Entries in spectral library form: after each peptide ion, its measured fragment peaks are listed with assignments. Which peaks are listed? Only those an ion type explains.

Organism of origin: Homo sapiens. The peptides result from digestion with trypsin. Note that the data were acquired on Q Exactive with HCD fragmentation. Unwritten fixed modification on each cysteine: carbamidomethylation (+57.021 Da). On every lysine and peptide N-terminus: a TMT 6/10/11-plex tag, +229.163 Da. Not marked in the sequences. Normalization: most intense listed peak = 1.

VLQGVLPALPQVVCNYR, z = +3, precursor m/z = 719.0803
{141.102, 0.170} int PA-CO
{169.097, 0.388} int PA
{175.119, 0.118} y1+
{198.124, 0.074} int PQ-CO
{211.144, 0.072} int LP
{226.119, 0.425} int PQ
{230.170, 0.215} cleaved tag
{282.181, 0.149} int LPA
{301.244, 0.106} a1+
{325.187, 0.204} int PQV
{329.239, 0.229} b1+
{338.183, 0.053} y2+
{424.256, 0.072} int PQVV
{435.199, 0.059} y3-NH3+
{442.323, 0.214} b2+
{452.225, 0.057} y3+
{518.257, 0.072} y8++
{570.382, 0.239} b3+
{595.231, 0.049} y4-NH3+
{612.257, 0.135} y4+
{627.404, 0.875} b4+
{698.477, 0.357} a5+
{711.325, 0.239} y5+
{726.472, 1.000} b5+
{810.394, 0.306} y6+
{811.561, 0.080} a6+
{839.556, 0.700} b6+
{921.426, 0.072} y7-NH3+
{938.453, 0.140} y7+
{1007.646, 0.169} b8+
{1018.478, 0.055} y8-NH3+
{1035.505, 0.891} y8+
{1148.590, 0.050} y9+
{1316.680, 0.152} y11+
P(correct): 99%

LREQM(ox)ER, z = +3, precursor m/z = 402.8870
{158.092, 0.072} y1-NH3+
{175.119, 0.382} y1+
{230.170, 0.270} cleaved tag
{250.181, 0.105} b2++
{286.151, 0.073} y2-H2O+
{304.161, 0.103} y2+
{314.703, 0.066} b3++
{315.259, 0.073} a1+
{343.254, 0.146} b1+
{378.732, 0.076} b4++
{381.554, 1.000} parent-CH4SO+++
{387.198, 0.196} y3-CH4SO+
{482.330, 0.097} b2-NH3+
{515.258, 0.071} y4-CH4SO+
{611.370, 0.081} b3-NH3+
{628.396, 0.098} b3+
{644.301, 0.034} y5-CH4SO+
P(correct): 99%